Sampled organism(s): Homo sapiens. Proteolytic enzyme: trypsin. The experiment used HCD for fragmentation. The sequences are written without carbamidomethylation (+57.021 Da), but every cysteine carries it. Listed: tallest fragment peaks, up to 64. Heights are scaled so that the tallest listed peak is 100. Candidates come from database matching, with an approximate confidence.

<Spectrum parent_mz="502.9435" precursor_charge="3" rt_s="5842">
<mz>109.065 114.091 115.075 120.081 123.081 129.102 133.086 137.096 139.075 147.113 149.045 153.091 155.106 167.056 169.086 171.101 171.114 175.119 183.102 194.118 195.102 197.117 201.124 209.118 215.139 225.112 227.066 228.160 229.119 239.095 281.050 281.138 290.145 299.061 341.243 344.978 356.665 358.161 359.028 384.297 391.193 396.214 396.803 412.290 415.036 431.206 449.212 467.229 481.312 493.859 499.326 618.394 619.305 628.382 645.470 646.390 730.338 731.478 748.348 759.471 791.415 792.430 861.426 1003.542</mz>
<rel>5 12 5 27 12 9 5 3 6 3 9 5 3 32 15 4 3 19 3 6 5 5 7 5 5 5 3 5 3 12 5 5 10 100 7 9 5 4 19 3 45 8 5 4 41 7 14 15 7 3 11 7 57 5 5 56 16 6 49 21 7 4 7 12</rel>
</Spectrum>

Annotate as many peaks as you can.
619.31 (y5+) | 646.39 (b6+) | 748.35 (y6+) | 391.19 (y3+) | 120.08 (imm F) | 759.47 (b7+) | 175.12 (y1+) | 730.34 (y6-H2O+) | 1003.54 (b9+) | 499.33 (b5+) | 290.15 (y2+) | 861.43 (y7+) | 618.39 (a6+) | 201.12 (int. IS) | 481.31 (b5-H2O+) | 731.48 (a7+) | 628.38 (b6-H2O+) | 215.14 (int. LT) | 358.16 (int. LED) | 412.29 (b4+) | 384.30 (a4+) | 171.11 (int. LG) | 229.12 (int. DL)

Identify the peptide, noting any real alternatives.
1. KLGISFLEDLTDR - 99%

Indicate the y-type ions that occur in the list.
y1, y2, y3, y5, y6 and y7.

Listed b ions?
b4, b5, b6, b7 and b9.

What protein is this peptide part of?
Zinc finger and BTB domain-containing protein 38 (ZBTB38, Q8NAP3), residues 113 to 125.